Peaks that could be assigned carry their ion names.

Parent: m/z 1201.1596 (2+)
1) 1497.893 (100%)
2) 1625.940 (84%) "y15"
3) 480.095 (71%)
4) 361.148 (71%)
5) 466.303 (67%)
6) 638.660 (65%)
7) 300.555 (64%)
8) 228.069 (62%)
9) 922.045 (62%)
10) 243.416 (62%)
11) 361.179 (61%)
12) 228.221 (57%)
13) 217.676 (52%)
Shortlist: {"YIAEEGIEPELIAVSLLDIVSK": "low, 60%"}
Measured neutral mass: 2400.305 Da

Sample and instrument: Species sampled: Saccharomyces cerevisiae. The sample: material: affinity pull-down eluate. Digest: trypsin. Instrument: Orbitrap Fusion Lumos. Fragments with a clear isotope pattern were recalculated as singly charged ions.